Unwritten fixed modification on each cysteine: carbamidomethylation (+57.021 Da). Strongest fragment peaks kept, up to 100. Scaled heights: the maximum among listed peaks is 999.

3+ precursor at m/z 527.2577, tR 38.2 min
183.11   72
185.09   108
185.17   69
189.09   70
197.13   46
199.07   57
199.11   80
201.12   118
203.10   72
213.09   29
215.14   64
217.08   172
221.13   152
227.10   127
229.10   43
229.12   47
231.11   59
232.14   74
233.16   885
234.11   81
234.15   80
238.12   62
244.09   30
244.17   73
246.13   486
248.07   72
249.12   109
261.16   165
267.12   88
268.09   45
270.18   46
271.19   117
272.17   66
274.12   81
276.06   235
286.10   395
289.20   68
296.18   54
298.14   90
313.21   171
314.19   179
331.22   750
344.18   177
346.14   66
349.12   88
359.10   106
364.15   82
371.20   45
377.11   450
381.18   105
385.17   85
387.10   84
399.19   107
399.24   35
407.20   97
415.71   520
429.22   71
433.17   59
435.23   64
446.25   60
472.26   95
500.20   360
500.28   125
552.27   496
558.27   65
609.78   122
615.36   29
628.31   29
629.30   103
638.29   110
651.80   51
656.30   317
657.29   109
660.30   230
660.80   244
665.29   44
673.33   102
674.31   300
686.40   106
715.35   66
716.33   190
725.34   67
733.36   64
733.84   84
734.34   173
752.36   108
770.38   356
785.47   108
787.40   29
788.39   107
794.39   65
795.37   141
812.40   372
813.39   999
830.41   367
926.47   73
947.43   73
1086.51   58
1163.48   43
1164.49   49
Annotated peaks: {"y2": 331.22, "y3": 446.25, "y6": 733.36, "y7": 830.41, "y7^2": 415.71, "y8^2": 472.26, "y9^2": 552.27, "y10^2": 609.78, "y11^2": 660.30, "y12^2": 733.84, "b2": 261.16, "y2-18": 313.21, "y2-17": 314.19, "y3-17": 429.22, "y4-17": 558.27, "y5-18": 628.31, "y5-17": 629.30, "y6-18": 715.35, "y6-17": 716.33, "y7-18": 812.40, "y7-17": 813.39, "y7-17^2": 407.20, "y8-17": 926.47, "a2": 233.16, "int(PS)": 185.09, "int(TD-28)": 189.09, "int(TD-18)": 199.07, "int(TD)": 217.08, "int(FT-28)": 221.13, "int(FT-18)": 231.11, "int(CL-28)": 246.13, "int(DC-28)": 248.07, "int(FT)": 249.12, "int(CL)": 274.12, "int(DC)": 276.06, "int(FTD-18)": 346.14, "int(TDC-18)": 359.10, "int(FTD)": 364.15, "int(TDC)": 377.11, "int(PSAE)": 385.17, "int(PSAED)": 500.20, "int(PSAEDR)": 656.30, "y11^2 13C": 660.80}
Top hit: IFTDCLPSAEDRR - 0.99
Theoretical neutral mass: 1578.7460 Da
Explained intensity: 65%
Bond coverage: 9 of 12
Neutral mass: 1578.751 Da

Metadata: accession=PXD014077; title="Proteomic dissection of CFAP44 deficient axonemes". The sample under study is from Leishmania mexicana MHOM/GT/2001/U1103. Promastigotes extracted with 1% octylglucoside, then 1M NaCl; flagellar skeletons purified by sucrose gradient centrifugation; FASP tryptic digestion; LC-MS/MS on Q Exactive; label-free quantitation (SINQ). Recorded for this sample: strain: MHOM/GT/2001/U1103 Cas9 T7; material: flagellar skeletons (axonemes) of promastigotes; genotype: parental (Cas9 T7); extract: detergent- and salt-insoluble flagellar skeleton fraction. The protease here was trypsin. Instrument: Q Exactive, HCD.